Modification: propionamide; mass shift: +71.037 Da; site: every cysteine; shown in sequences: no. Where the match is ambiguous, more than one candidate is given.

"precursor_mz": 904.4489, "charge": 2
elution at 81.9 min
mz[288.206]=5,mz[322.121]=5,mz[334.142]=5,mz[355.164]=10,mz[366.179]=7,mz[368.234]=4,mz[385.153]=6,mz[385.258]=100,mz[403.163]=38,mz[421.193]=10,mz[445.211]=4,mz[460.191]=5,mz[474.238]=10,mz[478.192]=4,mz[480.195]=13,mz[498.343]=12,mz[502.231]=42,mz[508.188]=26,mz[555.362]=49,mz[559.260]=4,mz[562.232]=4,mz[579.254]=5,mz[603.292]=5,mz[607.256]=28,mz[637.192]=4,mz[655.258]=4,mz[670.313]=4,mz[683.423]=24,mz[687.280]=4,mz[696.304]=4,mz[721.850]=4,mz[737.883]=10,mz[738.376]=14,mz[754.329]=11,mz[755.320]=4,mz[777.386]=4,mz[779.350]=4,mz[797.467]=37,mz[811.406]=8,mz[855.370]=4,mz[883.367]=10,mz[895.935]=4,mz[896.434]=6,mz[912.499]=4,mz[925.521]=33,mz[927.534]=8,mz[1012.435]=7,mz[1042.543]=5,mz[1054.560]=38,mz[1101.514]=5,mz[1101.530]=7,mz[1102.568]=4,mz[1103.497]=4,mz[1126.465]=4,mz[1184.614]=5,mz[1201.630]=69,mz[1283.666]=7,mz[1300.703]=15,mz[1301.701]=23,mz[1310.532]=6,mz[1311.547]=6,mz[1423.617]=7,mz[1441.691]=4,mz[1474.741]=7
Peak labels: y2 +LR = 288.21 | y3 +P = 385.26 | y4 +L = 498.34 | y5 +G = 555.36 | y6 +Q = 683.42 | y7 +N = 797.47 | y8 +Q = 925.52 | y9 +E = 1054.56 | y10 +F = 1201.63 | y11 +V = 1300.70 | y12 +C = 1474.74 | y12(2+) = 737.88 | y13(2+) +F = 811.41 | b3 +DAF = 334.14 | b4 +C = 508.19 | b5 +V = 607.26 | b6 +F = 754.33 | b7 +E = 883.37 | b11 = 1310.53 | b12 +L = 1423.62 | y3-NH3 = 368.23 | y10-NH3 = 1184.61 | y11-NH3 = 1283.67 | a4 = 480.20 | a7 = 855.37 | precursor-NH3(2+) = 895.94 | internal FC = 322.12 | internal FCV = 421.19 | precursor-NH3(2+) 13C = 896.43 | y11 13C = 1301.70 | b11 13C = 1311.55
Hits:
1. DAFCVFEQNQGLPLR - secure
Molecular formula: C80H122N22O24S
Theoretical neutral mass: 1806.8723 Da
Matched intensity: 70%
Cleavages seen: 12 of 14
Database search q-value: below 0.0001
Source protein: Amine oxidase [copper-containing] 3 (AOC3, Q16853)
Protein positions: 427-441
Protein's organism: Homo sapiens
Observed mass: 1806.883 Da
Order not fixed by the main ion series: D1-A2, L14-R15

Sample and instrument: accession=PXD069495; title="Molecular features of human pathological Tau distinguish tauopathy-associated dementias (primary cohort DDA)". The biological source of the sample is Homo sapiens. Conditions of this sample: material: cerebral cortex; clinical group: Alzheimer disease; extract: sarkosyl-insoluble fraction. The digestion used trypsin. The instrument in this experiment was timsTOF Pro.